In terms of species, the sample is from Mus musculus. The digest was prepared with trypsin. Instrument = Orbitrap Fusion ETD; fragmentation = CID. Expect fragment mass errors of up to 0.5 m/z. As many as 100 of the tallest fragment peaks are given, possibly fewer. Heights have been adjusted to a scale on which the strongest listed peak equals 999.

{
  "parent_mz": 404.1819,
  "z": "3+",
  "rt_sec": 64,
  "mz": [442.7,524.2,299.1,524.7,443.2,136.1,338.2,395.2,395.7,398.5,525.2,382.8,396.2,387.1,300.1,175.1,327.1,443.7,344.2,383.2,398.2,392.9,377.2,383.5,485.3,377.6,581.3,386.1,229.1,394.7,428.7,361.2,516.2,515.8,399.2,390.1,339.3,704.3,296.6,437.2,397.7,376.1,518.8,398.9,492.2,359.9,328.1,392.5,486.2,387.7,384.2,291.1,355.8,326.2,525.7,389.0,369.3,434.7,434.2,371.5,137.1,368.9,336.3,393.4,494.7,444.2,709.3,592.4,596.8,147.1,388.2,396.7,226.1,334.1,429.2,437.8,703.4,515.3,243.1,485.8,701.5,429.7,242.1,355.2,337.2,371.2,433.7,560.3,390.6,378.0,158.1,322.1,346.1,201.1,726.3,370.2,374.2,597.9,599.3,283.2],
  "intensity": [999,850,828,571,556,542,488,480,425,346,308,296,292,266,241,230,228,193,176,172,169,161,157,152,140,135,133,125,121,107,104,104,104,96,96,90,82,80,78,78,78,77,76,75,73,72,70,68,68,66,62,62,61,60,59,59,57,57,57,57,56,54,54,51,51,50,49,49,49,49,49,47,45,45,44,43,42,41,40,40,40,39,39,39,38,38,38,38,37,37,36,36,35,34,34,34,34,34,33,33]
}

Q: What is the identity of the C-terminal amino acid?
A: R, arginine.

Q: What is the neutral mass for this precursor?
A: Neutral mass: 1209.524 Da; formula: (m/z − 1.00728) × 3.

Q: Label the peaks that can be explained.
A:
- 175.1: y1
- 338.2: y2
- 485.3: y3
- 599.3: y4
- 442.7: y6++
- 524.2: y7++
- 327.1: b2
- 726.3: b5
- 299.1: a2
- 398.5: prec-H2O+++
- 136.1: imm Y

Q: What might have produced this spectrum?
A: YYRENM[Oxidation]YR
Assignment confidence: 99%

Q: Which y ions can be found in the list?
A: y1, y2, y3, y4, y6 and y7.

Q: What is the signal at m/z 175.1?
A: What appears at m/z 175.1 is y1, namely the last residue (R), charge 1+.

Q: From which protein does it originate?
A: Major prion protein (Prnp, P04925), residues 148 to 155 (not unique: other genes encoding it, 1).